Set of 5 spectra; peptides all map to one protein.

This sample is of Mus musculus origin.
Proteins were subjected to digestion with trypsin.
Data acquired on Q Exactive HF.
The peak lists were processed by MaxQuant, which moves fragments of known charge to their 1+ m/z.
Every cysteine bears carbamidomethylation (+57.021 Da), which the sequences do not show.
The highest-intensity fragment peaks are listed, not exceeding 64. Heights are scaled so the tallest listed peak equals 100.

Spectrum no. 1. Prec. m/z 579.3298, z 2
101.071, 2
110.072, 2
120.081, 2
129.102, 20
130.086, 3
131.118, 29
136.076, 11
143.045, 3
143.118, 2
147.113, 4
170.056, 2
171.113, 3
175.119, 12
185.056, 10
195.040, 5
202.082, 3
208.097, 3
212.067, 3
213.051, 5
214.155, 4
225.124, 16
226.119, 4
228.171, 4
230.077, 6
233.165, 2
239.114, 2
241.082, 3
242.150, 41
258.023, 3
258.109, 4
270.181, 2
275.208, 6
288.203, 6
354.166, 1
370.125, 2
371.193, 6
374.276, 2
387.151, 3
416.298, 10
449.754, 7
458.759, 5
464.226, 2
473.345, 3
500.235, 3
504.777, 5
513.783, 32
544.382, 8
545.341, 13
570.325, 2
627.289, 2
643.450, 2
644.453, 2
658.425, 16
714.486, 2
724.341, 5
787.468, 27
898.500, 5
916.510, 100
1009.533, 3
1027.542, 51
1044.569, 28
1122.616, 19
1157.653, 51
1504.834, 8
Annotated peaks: [(175.119, "y1 +R"), (288.203, "y2 +L"), (416.298, "y3 +K"), (545.341, "y4 +E"), (658.425, "y5 +L"), (787.468, "y6 +E"), (916.510, "y7 +E"), (458.759, "y7++"), (1044.569, "y8 +Q"), (242.150, "b2 +IQ"), (371.193, "b3 +E"), (500.235, "b4 +E"), (898.500, "y7-H2O"), (449.754, "y7-H2O++"), (1027.542, "y8-NH3"), (513.783, "y8-H2O++"), (225.124, "b2-NH3"), (354.166, "b3-NH3"), (214.155, "a2"), (570.325, "prec-H2O++"), (1157.653, "prec"), (258.109, "int(QE)"), (387.151, "int(QEE)"), (101.071, "imm Q")]
Plausible peptides:
#1 IQEELEKLR | near certain

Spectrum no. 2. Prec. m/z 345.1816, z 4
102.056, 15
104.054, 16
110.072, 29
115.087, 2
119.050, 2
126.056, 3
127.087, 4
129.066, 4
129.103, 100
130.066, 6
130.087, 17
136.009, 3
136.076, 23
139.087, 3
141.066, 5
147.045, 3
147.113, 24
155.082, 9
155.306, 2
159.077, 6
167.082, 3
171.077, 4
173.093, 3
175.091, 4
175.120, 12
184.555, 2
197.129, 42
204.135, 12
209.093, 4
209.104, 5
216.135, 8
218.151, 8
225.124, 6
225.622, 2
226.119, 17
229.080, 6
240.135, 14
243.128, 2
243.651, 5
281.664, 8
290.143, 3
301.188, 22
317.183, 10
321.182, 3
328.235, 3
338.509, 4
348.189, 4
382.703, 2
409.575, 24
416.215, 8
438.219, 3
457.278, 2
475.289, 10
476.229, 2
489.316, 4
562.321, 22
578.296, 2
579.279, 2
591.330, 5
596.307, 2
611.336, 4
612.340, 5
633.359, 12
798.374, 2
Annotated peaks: [(147.113, "y1 +K"), (218.151, "y2 +A"), (475.289, "y4 +EK"), (562.321, "y5 +S"), (281.664, "y5++"), (633.359, "y6 +A"), (317.183, "y6++"), (382.703, "y7++ +M"), (129.103, "y1-H2O"), (130.087, "y1-NH3"), (328.235, "y3-H2O"), (457.278, "y4-H2O"), (438.219, "y8-H2O++"), (225.124, "b2-H2O"), (596.307, "b5-H2O"), (102.056, "a1"), (416.215, "int(ASEK)"), (104.054, "imm M")]
Plausible peptides:
#1 ELNKEMASEKAK | near certain

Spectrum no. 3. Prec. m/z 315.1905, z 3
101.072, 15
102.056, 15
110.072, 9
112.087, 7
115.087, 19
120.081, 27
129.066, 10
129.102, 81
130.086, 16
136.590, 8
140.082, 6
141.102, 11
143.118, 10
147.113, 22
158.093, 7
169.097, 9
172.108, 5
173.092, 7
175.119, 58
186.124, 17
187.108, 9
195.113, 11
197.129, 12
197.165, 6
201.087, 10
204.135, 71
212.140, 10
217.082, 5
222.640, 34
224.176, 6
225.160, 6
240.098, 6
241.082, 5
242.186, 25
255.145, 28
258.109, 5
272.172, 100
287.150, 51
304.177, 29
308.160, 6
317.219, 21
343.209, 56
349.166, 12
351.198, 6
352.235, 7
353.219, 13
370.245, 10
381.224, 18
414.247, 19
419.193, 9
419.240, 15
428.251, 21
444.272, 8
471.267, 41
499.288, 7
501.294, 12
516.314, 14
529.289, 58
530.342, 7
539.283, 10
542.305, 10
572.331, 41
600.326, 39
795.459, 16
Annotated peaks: [(147.113, "y1 +K"), (204.135, "y2 +G"), (317.219, "y3 +L"), (242.186, "b2 +KL"), (370.245, "b3 +Q"), (499.288, "b4 +E"), (129.102, "y1-H2O"), (130.086, "y1-NH3"), (186.124, "y2-H2O"), (187.108, "y2-NH3"), (428.251, "y4-NH3"), (224.176, "b2-H2O"), (225.160, "b2-NH3"), (352.235, "b3-H2O"), (353.219, "b3-NH3"), (101.072, "imm Q"), (102.056, "imm E")]
Plausible peptides:
#1 KLQEQLGK | near certain

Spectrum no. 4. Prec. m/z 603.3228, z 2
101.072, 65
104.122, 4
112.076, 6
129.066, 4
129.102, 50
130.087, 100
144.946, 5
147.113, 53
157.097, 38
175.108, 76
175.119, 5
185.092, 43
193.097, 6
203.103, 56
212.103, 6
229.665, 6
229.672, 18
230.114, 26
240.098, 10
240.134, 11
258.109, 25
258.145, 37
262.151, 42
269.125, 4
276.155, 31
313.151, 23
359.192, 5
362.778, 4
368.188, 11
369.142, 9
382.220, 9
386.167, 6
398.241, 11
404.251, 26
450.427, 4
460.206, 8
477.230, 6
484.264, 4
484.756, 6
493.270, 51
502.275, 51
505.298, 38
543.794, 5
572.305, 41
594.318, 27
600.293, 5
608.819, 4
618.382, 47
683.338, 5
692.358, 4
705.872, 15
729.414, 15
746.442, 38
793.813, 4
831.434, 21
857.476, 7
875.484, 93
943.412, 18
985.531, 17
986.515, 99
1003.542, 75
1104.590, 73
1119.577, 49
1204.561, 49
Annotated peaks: [(147.113, "y1 +K"), (276.155, "y2 +E"), (404.251, "y3 +K"), (505.298, "y4 +T"), (618.382, "y5 +L"), (746.442, "y6 +Q"), (875.484, "y7 +E"), (1003.542, "y8 +Q"), (502.275, "y8++"), (1104.590, "y9 +T"), (203.103, "b2 +TT"), (460.206, "b4 +QE"), (129.102, "y1-H2O"), (130.087, "y1-NH3"), (258.145, "y2-H2O"), (729.414, "y6-NH3"), (857.476, "y7-H2O"), (985.531, "y8-H2O"), (986.515, "y8-NH3"), (493.270, "y8-H2O++"), (543.794, "y9-H2O++"), (185.092, "b2-H2O"), (313.151, "b3-H2O"), (683.338, "b6-H2O"), (175.108, "a2"), (594.318, "prec-H2O++"), (212.103, "int(TQ-H2O)"), (230.114, "int(TQ)"), (240.098, "int(QE-H2O)"), (258.109, "int(QE)"), (359.192, "int(TKE)"), (386.167, "int(QEQ)"), (101.072, "imm Q")]
Plausible peptides:
#1 TTQEQLTKEK | near certain

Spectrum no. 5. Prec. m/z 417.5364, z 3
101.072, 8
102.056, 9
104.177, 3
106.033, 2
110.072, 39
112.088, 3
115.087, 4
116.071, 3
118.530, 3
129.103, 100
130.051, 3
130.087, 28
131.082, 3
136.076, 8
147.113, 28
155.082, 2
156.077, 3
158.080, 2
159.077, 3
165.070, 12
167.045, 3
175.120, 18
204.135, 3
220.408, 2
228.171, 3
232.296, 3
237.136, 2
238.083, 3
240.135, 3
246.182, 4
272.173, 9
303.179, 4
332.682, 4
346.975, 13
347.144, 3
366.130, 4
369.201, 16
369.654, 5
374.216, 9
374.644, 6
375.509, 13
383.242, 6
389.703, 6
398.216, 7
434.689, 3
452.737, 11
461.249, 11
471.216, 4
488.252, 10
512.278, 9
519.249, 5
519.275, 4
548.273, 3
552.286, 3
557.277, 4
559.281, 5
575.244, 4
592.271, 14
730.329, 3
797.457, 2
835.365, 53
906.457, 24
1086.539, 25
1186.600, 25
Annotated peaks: [(147.113, "y1 +K"), (246.182, "y2 +V"), (383.242, "y3 +H"), (452.737, "y7++"), (488.252, "y8++ +A"), (552.286, "y9++ +Q"), (347.144, "b3 +M[Oxidation]QA"), (434.689, "b7++"), (129.103, "y1-H2O"), (130.087, "y1-NH3"), (228.171, "y2-H2O"), (1086.539, "y9-NH3"), (101.072, "imm Q"), (110.072, "imm H"), (112.088, "imm R-NH3"), (136.076, "imm Y")]
Plausible peptides:
#1 M[Oxidation]QASYRDHVK | near certain

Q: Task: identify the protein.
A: Ribosome-binding protein 1 (Rrbp1, Q99PL5).